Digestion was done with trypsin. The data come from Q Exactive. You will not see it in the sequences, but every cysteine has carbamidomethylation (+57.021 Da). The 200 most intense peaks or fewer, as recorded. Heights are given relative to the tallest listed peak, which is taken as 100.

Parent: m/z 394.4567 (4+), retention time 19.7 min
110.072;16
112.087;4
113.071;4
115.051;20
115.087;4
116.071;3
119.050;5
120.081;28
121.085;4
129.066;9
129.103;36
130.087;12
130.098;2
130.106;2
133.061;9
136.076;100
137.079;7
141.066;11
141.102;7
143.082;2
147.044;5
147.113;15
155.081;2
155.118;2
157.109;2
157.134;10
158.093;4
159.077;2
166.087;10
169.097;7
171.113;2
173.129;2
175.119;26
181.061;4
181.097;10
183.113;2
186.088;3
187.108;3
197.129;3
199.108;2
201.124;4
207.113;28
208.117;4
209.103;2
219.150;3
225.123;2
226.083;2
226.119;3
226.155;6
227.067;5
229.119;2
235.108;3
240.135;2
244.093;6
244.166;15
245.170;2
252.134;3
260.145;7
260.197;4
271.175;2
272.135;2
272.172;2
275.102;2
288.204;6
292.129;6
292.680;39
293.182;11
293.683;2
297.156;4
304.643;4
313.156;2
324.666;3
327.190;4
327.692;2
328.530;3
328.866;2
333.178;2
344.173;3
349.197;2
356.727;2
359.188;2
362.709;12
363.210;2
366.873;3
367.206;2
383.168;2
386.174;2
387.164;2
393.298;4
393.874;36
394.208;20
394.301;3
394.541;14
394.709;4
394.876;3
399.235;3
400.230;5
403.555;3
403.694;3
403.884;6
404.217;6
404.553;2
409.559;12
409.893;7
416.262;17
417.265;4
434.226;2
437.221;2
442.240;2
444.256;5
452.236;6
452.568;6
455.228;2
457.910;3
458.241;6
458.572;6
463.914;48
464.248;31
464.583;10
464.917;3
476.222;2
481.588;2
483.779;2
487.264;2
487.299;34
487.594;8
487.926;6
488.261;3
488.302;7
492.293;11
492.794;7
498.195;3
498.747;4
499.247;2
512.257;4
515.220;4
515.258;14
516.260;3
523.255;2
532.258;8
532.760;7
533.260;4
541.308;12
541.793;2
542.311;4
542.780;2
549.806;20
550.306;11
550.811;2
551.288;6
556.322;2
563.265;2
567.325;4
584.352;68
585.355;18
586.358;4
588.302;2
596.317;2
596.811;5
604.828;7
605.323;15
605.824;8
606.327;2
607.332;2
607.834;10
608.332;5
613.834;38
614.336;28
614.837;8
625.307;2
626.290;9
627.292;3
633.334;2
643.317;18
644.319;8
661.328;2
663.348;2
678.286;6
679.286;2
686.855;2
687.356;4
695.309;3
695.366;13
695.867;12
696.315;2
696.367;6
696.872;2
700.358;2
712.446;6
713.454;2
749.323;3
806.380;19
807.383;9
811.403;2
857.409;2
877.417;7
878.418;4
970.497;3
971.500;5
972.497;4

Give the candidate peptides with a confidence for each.
GGAYQDRDKPAQIR
Probability correct: 0.99
Runners-up: none

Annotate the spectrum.
136.08 is immonium Y; 584.35 is y(5); 463.91 is y(11)+++; 292.68 is y(5)++; 613.83 is y(10)++; 487.30 is y(4); 464.25 is y(11)+++ M+1; 207.11 is internal AY-CO; 614.34 is y(10)++ M+1; 175.12 is y(1); 115.05 is b(2); 549.81 is y(9)++; 585.36 is y(5) M+1; 416.26 is y(3); 605.32 is y(10)-NH3++; 515.26 is internal DRDK; 695.37 is y(11)++; 695.87 is y(11)++ M+1; 409.56 is y(10)+++; 293.18 is y(5)++ M+1; 550.31 is y(9)++ M+1; 492.29 is y(8)++; 464.58 is y(11)+++ M+2; 129.07 is internal GA; 614.84 is y(10)++ M+2; 487.59 is y(12)+++; 605.82 is y(10)-NH3++ M+1; 141.10 is internal PA-CO; 409.89 is y(10)+++ M+1; 492.79 is y(8)++ M+1; 604.83 is y(10)-H2O++; 169.10 is internal PA; 137.08 is immonium Y M+1; 288.20 is y(2); 292.13 is internal YQ; 712.45 is y(6); 244.09 is internal QD; 226.16 is internal KP; 696.37 is y(11)++ M+2; 487.93 is y(12)+++ M+1; 400.23 is internal RDK; 112.09 is immonium R-NH3; 297.16 is internal PAQ; 515.22 is internal QDRD; 417.27 is y(3) M+1; 158.09 is a(3); 586.36 is y(5) M+2; 208.12 is internal AY-CO M+1; 567.33 is y(5)-NH3; 399.24 is y(3)-NH3; 516.26 is internal DRDK M+1; 366.87 is y(9)+++; 464.92 is y(11)+++ M+3; 235.11 is internal AY; 186.09 is b(3); 488.26 is y(12)+++ M+2; 328.53 is y(8)+++; 356.73 is y(6)++; 387.16 is internal DRD; 157.11 is y(1)-H2O; 713.45 is y(6) M+1; 367.21 is y(9)+++ M+1; 271.18 is y(2)-NH3; 483.78 is y(8)-NH3++; 686.86 is y(11)-NH3++; 328.87 is y(8)+++ M+1; 293.68 is y(5)++ M+2; 606.33 is y(10)-NH3++ M+2; 696.87 is y(11)++ M+3; 550.81 is y(9)++ M+2; 272.14 is internal DR

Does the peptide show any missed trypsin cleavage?
Total missed: 1 (after R7).

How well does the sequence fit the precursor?
Error +1.0 ppm vs. calculated m/z 394.4563.

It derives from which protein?
T-complex protein 1 subunit delta (CCT4, A0A671TEU4), residues 23 to 36.

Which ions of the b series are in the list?
b2 and b3.